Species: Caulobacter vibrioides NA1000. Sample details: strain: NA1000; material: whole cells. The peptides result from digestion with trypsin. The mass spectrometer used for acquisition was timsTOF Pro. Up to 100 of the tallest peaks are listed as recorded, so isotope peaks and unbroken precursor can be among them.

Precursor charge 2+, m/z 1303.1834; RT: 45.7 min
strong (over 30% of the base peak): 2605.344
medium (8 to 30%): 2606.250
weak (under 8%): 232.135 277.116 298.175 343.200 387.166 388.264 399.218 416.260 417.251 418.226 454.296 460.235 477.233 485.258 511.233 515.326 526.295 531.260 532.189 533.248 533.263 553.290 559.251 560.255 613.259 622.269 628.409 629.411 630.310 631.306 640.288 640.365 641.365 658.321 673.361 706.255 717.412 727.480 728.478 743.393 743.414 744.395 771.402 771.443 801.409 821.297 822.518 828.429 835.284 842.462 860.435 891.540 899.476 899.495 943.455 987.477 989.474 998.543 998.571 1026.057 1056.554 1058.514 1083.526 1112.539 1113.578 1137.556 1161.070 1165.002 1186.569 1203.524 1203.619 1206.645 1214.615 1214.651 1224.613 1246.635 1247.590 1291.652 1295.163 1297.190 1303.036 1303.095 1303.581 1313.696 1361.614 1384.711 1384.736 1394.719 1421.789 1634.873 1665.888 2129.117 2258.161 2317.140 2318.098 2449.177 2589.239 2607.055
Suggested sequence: LSFEPVAGGEAQTIEADYVLVAIGR, toss-up
Fragment ions: y4 = 416.260 | y5 = 515.326 | y6 = 628.409 | y7 = 727.480 | y21 = 2129.117 | y22 = 2258.161 | y24^2+ = 1246.635 | b4 = 477.233 | b6 = 673.361 | b8 = 801.409 | b10 = 987.477 | b11 = 1058.514 | b12 = 1186.569 | y21-17^2+ = 1056.554 | parent = 2605.344 | y6 iso1 = 629.411